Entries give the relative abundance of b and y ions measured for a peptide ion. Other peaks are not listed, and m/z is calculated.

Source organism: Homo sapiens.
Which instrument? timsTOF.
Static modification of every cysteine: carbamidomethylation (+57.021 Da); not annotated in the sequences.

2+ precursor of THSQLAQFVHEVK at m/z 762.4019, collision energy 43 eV
326.146|85 <b(3)+>, 375.224|91 <y(3)+>, 454.204|93 <b(4)+>, 512.283|74 <y(4)+>, 567.289|59 <b(5)+>, 611.351|85 <y(5)+>, 758.420|12 <y(6)+>, 766.384|44 <b(7)+>, 886.478|100 <y(7)+>, 913.453|78 <b(8)+>,
957.515|88 <y(8)+>, 1012.521|52 <b(9)+>, 1070.599|75 <y(9)+>, 1149.580|51 <b(10)+>, 1198.658|78 <y(10)+>, 1285.690|83 <y(11)+>

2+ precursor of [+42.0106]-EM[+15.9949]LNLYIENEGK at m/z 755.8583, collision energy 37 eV
333.177|42 <y(3)+>, 447.220|28 <y(4)+>, 576.262|70 <y(5)+>, 689.346|32 <y(6)+>, 852.410|24 <y(7)+>, 965.494|100 <y(8)+>, 1064.497|25 <b(8)+>, 1079.537|76 <y(9)+>, 1192.621|46 <y(10)+>

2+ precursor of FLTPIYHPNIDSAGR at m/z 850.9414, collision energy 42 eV
261.160|25 <b(2)+>, 303.178|20 <y(3)+>, 362.207|22 <b(3)+>, 390.210|45 <y(4)+>, 459.260|18 <b(4)+>, 505.237|14 <y(5)+>, 572.344|25 <b(5)+>, 618.321|14 <y(6)+>, 732.363|22 <y(7)+>, 735.408|22 <b(6)+>,
829.416|100 <y(8)+>, 872.466|19 <b(7)+>, 966.475|35 <y(9)+>, 1083.562|6 <b(9)+>, 1129.538|6 <y(10)+>, 1196.646|7 <b(10)+>, 1242.623|10 <y(11)+>, 1311.673|9 <b(11)+>, 1339.675|23 <y(12)+>, 1469.742|7 <b(13)+>

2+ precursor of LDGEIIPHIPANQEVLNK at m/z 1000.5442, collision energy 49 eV
261.156|9 <y(2)+>, 374.240|60 <y(3)+>, 415.182|74 <b(4)+>, 528.266|56 <b(5)+>, 641.350|70 <b(6)+>, 844.452|62 <y(7)+>, 875.462|54 <b(8)+>, 988.546|52 <b(9)+>, 1012.542|100 <y(9)+>, 1125.626|38 <y(10)+>,
1359.738|55 <y(12)+>, 1527.780|74 <b(14)+>

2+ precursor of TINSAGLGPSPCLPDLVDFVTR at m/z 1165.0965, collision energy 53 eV
375.235|19 <y(3)+>, 637.330|80 <y(5)+>, 657.357|100 <b(7)+>, 714.378|86 <b(8)+>, 736.399|9 <y(6)+>, 849.483|52 <y(7)+>, 1061.563|28 <y(9)+>, 1431.730|65 <y(12)+>, 1672.836|39 <y(15)+>